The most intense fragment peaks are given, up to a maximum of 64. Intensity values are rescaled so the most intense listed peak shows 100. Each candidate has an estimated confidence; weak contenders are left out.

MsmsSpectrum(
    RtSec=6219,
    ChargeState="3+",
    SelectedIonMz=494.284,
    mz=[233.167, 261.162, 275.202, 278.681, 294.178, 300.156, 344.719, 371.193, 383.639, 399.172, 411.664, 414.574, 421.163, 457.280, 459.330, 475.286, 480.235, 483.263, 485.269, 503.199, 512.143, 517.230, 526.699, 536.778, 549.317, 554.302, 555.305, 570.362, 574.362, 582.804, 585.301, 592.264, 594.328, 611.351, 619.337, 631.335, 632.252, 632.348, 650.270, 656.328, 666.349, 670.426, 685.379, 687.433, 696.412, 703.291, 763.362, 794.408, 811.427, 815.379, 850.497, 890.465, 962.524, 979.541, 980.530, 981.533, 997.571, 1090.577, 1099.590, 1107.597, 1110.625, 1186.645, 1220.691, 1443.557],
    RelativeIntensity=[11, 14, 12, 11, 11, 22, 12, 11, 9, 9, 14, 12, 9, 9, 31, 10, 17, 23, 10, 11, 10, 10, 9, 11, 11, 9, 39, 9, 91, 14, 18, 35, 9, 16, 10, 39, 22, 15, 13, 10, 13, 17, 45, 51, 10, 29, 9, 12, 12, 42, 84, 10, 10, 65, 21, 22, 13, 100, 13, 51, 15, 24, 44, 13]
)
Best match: LFLQEYLDAIKK
Estimated confidence: 99%
Modified residues: none | Calculated monoisotopic mass: 1479.8337 Da | Explained intensity: 50% | Bonds covered: 7 of 11 | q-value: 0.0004 | Measured neutral mass: 1479.830 Da | Cleavage: one end was not made by the enzyme
Peak assignments:
233.17: a2
261.16: b2
278.68: y5-H2O++
300.16: int(LDA)
371.19: int(LQE)
459.33: y4
485.27: b4-NH3
554.30: y9++
574.36: y5
631.34: b5
670.43: y6-NH3
687.43: y6
794.41: b6
850.50: y7
890.47: b7-NH3
962.52: y8-NH3
979.54: y8
1090.58: y9-NH3
1107.60: y9
1220.69: y10

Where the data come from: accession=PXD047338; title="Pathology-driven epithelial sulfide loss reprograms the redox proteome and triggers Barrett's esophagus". Taxon: Homo sapiens. The study examines protein persulfidation and total proteome changes in esophageal epithelium across healthy squamous, reflux-exposed (GERD) and metaplastic (Barrett's esophagus) tissue from patients. Experimental models altering hydrogen sulfide levels are also used. Recorded for this sample: material: esophageal biopsy. enzyme=trypsin. Acquisition instrument: timsTOF Pro 2.